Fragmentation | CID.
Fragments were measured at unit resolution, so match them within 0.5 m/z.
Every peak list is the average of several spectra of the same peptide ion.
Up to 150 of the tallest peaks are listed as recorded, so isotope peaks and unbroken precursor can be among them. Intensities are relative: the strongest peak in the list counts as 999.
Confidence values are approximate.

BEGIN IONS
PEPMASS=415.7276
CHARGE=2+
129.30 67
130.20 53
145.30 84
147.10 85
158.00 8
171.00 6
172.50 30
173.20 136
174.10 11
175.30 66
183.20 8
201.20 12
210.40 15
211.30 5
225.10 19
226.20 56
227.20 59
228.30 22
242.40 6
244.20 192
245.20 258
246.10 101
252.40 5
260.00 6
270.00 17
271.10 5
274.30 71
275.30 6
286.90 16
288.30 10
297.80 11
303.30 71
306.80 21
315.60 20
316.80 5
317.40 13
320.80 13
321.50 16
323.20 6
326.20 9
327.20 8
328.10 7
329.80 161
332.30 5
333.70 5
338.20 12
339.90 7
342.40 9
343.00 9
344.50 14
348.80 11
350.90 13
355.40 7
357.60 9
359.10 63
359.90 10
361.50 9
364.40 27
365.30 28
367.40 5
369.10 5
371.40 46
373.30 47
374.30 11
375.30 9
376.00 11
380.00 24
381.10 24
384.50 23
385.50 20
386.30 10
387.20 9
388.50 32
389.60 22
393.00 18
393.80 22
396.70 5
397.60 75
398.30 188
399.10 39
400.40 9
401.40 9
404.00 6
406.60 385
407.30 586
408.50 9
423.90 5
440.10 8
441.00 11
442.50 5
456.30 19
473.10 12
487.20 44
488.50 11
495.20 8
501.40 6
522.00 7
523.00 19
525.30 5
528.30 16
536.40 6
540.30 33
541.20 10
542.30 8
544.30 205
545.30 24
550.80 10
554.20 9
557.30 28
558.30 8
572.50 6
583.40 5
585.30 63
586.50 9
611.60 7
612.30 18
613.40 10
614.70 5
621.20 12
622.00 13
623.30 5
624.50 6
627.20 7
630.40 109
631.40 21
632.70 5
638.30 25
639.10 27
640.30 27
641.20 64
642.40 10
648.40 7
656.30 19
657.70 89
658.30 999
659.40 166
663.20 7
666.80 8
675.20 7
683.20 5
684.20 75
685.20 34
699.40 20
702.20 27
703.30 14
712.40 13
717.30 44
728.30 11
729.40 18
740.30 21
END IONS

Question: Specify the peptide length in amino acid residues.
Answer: Residue count: 8.

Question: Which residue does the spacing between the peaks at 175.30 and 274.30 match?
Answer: The spacing of 99.00 matches valine (V), whose residue mass is 99.07.

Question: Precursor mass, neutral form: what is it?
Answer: 829.441 Da, calculated as (m/z − 1.00728) × 2.

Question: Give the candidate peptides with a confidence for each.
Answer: TANGNVVR
Match probability: 99%

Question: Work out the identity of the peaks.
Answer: 145.30 is a2 | 173.20 is b2 | 175.30 is y1 | 244.20 is y4++ | 274.30 is y2 | 329.80 is y6++ | 373.30 is y3 | 374.30 is y3 iso1 | 406.60 is precursor-H2O++ | 540.30 is b6-NH3 | 541.20 is b6-NH3 iso1 | 544.30 is y5 | 545.30 is y5 iso1 | 557.30 is b6 | 558.30 is b6 iso1 | 658.30 is y6 | 659.40 is y6 iso1

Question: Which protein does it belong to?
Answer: Uncharacterized protein YfeY (yfeY, P76537), residues 76 to 83.